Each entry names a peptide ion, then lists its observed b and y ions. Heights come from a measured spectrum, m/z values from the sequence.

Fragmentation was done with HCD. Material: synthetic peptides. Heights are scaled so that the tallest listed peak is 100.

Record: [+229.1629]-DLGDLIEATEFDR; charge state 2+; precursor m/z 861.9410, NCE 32
m=175.1190;h=100 y1
m=290.1459;h=4 y2
m=345.1971;h=65 b1
m=437.2143;h=29 y3
m=458.2812;h=24 b2
m=515.3027;h=10 b3
m=566.2569;h=4 y4
m=630.3297;h=96 b4
m=667.3046;h=6 y5
m=738.3417;h=35 y6
m=743.4137;h=37 b5
m=856.4977;h=31 b6
m=867.3843;h=14 y7
m=980.4683;h=12 y8
m=985.5403;h=30 b7
m=1056.5775;h=13 b8
m=1093.5524;h=47 y9
m=1157.6251;h=6 b9
m=1208.5793;h=5 y10
m=1265.6008;h=18 y11
m=1286.6677;h=11 b10
m=1378.6849;h=21 y12
m=1433.7361;h=2 b11
m=1548.7631;h=20 b12

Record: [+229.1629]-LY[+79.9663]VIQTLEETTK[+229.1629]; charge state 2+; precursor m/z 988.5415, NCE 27
m=343.2543;h=69 b1
m=376.2757;h=94 y1
m=477.3234;h=66 y2
m=578.3711;h=93 y3
m=586.2839;h=52 b2
m=685.3524;h=71 b3
m=707.4137;h=66 y4
m=798.4364;h=100 b4
m=836.4563;h=85 y5
m=926.4950;h=96 b5
m=949.5403;h=82 y6
m=1027.5427;h=28 b6
m=1050.5880;h=83 y7
m=1140.6267;h=22 b7
m=1178.6466;h=78 y8
m=1269.6693;h=49 b8
m=1291.7307;h=51 y9
m=1390.7991;h=26 y10
m=1398.7119;h=35 b9

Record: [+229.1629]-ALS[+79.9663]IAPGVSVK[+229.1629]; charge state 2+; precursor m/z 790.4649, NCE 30
m=301.2073;h=24 b1
m=376.2757;h=32 y1
m=408.2631;h=2 y6++
m=414.2914;h=28 b2
m=475.3441;h=10 y2
m=562.3762;h=16 y3
m=661.4446;h=5 y4
m=718.4661;h=9 y5
m=765.4109;h=36 b5
m=815.5188;h=100 y6
m=886.5559;h=35 y7
m=999.6400;h=18 y8
m=1166.6383;h=3 y9

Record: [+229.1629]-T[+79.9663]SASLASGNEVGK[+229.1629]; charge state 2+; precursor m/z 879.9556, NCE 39
m=376.2757;h=39 y1
m=411.1842;h=22 b1
m=433.2972;h=100 y2
m=498.2162;h=6 b2
m=532.3656;h=46 y3
m=569.2534;h=7 b3
m=656.2854;h=3 b4
m=661.4082;h=23 y4
m=769.3694;h=3 b5
m=775.4511;h=11 y5
m=832.4726;h=23 y6
m=919.5046;h=39 y7
m=990.5417;h=30 y8
m=1103.6259;h=11 y9
m=1190.6578;h=14 y10
m=1261.6949;h=8 y11
m=1348.7269;h=12 y12

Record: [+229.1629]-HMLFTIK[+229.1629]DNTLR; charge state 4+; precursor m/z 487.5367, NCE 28
m=175.1190;h=4 y1
m=184.1182;h=3 b1++
m=249.6384;h=16 b2++
m=288.2030;h=1 y2
m=306.1805;h=25 b3++
m=367.2291;h=43 b1
m=379.7147;h=8 b4++
m=389.2507;h=2 y3
m=397.2416;h=2 y8+++
m=430.2385;h=5 b5++
m=443.9421;h=3 b7+++
m=446.2644;h=3 y9+++
m=482.2844;h=2 b8+++
m=488.2929;h=61 y6++
m=498.2696;h=51 b2
m=503.2936;h=8 y4
m=544.8349;h=34 y7++
m=595.3588;h=80 y8++
m=611.3537;h=24 b3
m=618.3206;h=7 y5
m=668.8929;h=100 y9++
m=725.4350;h=13 y10++
m=758.4221;h=3 b4
m=859.4698;h=2 b5

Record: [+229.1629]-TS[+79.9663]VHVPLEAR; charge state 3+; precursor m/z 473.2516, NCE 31
m=175.1190;h=8 y1
m=246.1561;h=21 y2
m=293.1714;h=17 y5++
m=331.2179;h=2 b1
m=367.6754;h=29 b4++
m=375.1987;h=6 y3
m=417.2096;h=2 b5++
m=488.2827;h=9 y4
m=498.2162;h=3 b2
m=585.3355;h=100 y5
m=597.2847;h=2 b3
m=684.4039;h=9 y6
m=734.3436;h=6 b4

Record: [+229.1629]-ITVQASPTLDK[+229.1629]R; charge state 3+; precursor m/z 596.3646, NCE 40
m=175.1190;h=21 y1
m=266.6920;h=100 y2++
m=324.2055;h=4 y3++
m=343.2543;h=25 b1
m=380.7476;h=1 y4++
m=444.3019;h=31 b2
m=479.7978;h=10 y6++
m=523.3138;h=4 y7++
m=532.3768;h=33 y2
m=543.3704;h=34 b3
m=558.8323;h=4 y8++
m=622.8616;h=7 y9++
m=647.4038;h=3 y3
m=671.4290;h=35 b4
m=722.9197;h=14 y11++
m=742.4661;h=21 b5
m=760.4879;h=2 y4
m=806.9874;h=5 b11++
m=829.4981;h=15 b6
m=861.5355;h=3 y5
m=958.5883;h=16 y6
m=1027.5985;h=3 b8
m=1045.6204;h=9 y7
m=1116.6575;h=11 y8
m=1244.7161;h=6 y9
m=1255.7096;h=7 b10
m=1343.7844;h=2 y10
m=1444.8322;h=2 y11

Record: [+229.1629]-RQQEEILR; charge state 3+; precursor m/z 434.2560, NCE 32
m=175.1190;h=100 y1
m=288.2030;h=24 y2
m=386.2713;h=12 b1
m=401.2871;h=22 y3
m=450.7405;h=53 b5++
m=507.2825;h=45 b6++
m=530.3297;h=26 y4
m=563.8245;h=17 b7++
m=659.3723;h=17 y5
m=787.4308;h=8 y6
m=915.4894;h=8 y7

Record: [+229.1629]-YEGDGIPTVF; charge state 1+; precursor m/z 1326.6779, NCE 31
m=265.1547;h=2 y2
m=393.2336;h=10 b1
m=463.2551;h=7 y4
m=522.2761;h=15 b2
m=579.2976;h=4 b3
m=694.3245;h=57 b4
m=751.3460;h=100 b5
m=864.4301;h=100 b6
m=961.4828;h=3 b7
m=1062.5305;h=11 b8
m=1161.5989;h=7 b9

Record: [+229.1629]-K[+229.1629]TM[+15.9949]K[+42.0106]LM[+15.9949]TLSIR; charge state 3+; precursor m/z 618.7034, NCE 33
m=175.1190;h=100 y1
m=288.2030;h=10 y2
m=294.2177;h=24 b1++
m=344.7415;h=19 b2++
m=375.2350;h=7 y3
m=418.2592;h=16 b3++
m=425.2468;h=3 y7++
m=488.3191;h=27 y4
m=503.3120;h=27 b4++
m=559.8540;h=37 b5++
m=589.3668;h=19 y5
m=633.3717;h=12 b6++
m=683.8956;h=12 b7++
m=736.4022;h=9 y6
m=740.4376;h=9 b8++
m=783.9536;h=10 b9++
m=840.4957;h=7 b10++
m=849.4863;h=54 y7

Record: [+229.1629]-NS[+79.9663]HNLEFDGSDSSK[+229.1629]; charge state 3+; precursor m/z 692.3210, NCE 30
m=324.6389;h=8 b3++
m=344.2131;h=4 b1
m=376.2757;h=42 y1
m=381.6603;h=100 b4++
m=438.2023;h=50 b5++
m=463.3078;h=39 y2
m=502.7236;h=88 b6++
m=576.2578;h=21 b7++
m=633.7713;h=28 b8++
m=662.2820;h=12 b9++
m=665.3668;h=55 y4
m=752.3987;h=27 y5
m=762.3134;h=13 b4
m=763.3115;h=6 b11++
m=809.4202;h=59 y6
m=875.3974;h=6 b5
m=924.4471;h=43 y7
m=1004.4400;h=12 b6
m=1071.5156;h=32 y8
m=1200.5582;h=15 y9
m=1313.6422;h=4 y10